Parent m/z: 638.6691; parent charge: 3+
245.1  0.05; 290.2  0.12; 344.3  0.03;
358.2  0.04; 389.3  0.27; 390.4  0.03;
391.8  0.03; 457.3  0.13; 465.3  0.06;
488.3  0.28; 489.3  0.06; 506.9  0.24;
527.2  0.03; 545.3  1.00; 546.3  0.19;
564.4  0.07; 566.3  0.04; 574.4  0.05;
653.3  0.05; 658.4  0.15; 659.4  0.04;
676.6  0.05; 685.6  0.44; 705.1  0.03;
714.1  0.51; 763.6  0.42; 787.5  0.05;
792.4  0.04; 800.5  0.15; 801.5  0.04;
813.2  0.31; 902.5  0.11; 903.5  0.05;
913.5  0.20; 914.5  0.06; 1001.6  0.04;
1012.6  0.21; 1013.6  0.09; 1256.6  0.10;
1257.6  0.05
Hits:
#1 [iTRAQ8plex]-C[Carbamidomethyl]TSFLVDELGVVDR: 99%
PTMs: an iTRAQ 8-plex tag on the N-terminus and carbamidomethylation on C1
Monoisotopic mass: 1912.9871 Da
Precursor mass error: -0.9 ppm
Share of listed intensity explained: 95%
Bonds covered: 12 of 13
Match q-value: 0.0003
Protein: Mitofusin-2 (Mfn2, Q8R500)
Neutral mass: 1912.985 Da
Explained peaks:
245.1  0.05 "n/a"; 290.2  0.12 "y2"; 344.3  0.03 "n/a";
358.2  0.04 "n/a"; 389.3  0.27 "y3"; 390.4  0.03 "y3 13C";
391.8  0.03 "n/a"; 457.3  0.13 "b5++"; 465.3  0.06 "b1";
488.3  0.28 "y4"; 489.3  0.06 "y4 13C"; 506.9  0.24 "b6++";
527.2  0.03 "n/a"; 545.3  1.00 "y5"; 546.3  0.19 "y5 13C";
564.4  0.07 "b7++"; 566.3  0.04 "b2"; 574.4  0.05 "n/a";
653.3  0.05 "b3"; 658.4  0.15 "y6"; 659.4  0.04 "y6 13C";
676.6  0.05 "b9-H2O++"; 685.6  0.44 "b9++"; 705.1  0.03 "b10-H2O++";
714.1  0.51 "b10++"; 763.6  0.42 "b11++"; 787.5  0.05 "y7";
792.4  0.04 "n/a"; 800.5  0.15 "b4"; 801.5  0.04 "b4 13C";
813.2  0.31 "b12++"; 902.5  0.11 "y8"; 903.5  0.05 "y8 13C";
913.5  0.20 "b5"; 914.5  0.06 "b5 13C"; 1001.6  0.04 "y9";
1012.6  0.21 "b6"; 1013.6  0.09 "b6 13C"; 1256.6  0.10 "b8";
1257.6  0.05 "b8 13C"

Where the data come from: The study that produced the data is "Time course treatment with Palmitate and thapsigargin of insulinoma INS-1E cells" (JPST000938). Source species: Rattus rattus. Recorded for this sample: material: INS-1E insulinoma cells; strain: INS-1E. Proteolysis was carried out with trypsin. The fragmentation method was CID, and the measurements were made on LTQ Orbitrap Velos. Expect fragment mass errors of up to 0.5 m/z.